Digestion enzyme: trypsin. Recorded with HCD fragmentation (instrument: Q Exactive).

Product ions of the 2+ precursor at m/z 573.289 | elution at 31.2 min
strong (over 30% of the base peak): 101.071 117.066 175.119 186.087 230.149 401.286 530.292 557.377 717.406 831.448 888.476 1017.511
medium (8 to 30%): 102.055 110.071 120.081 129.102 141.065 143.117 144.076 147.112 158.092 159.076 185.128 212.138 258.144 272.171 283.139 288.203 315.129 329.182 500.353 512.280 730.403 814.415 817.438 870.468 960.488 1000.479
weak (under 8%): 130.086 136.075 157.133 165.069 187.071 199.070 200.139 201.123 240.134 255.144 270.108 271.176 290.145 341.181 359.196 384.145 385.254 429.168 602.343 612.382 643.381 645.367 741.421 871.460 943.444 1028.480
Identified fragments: 175.12 is y_1+ +R | 288.20 is y_2+ +L | 401.29 is y_3+ +L | 500.35 is y_4+ +V | 557.38 is y_5+ +G | 717.41 is y_6+ +C[+57.0215] | 831.45 is y_7+ +N | 960.49 is y_8+ +E | 1017.51 is y_9+ +G | 186.09 is b_2+ +[+57.0215]-AG | 315.13 is b_3+ +E | 429.17 is b_4+ +N | 271.18 is y_2-NH3+ | 814.42 is y_7-NH3+ | 1000.48 is y_9-NH3+ | 101.07 is a_1+ | 158.09 is a_2+ | 159.08 is internal GE-CO | 187.07 is internal GE | 102.06 is immonium E
Peptide matches:
#1 [+57.0215]-AGENC[+57.0215]GVLLR (good)
PTMs: carbamidomethylation on the N-terminus and carbamidomethylation on C5 | Molecular formula: C46H80N16O16S | Calculated monoisotopic mass: 1144.5659 Da | Intensity explained: 48% | Bonds covered: 9 of 9 | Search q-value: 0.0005 | Stretches of unproven order: none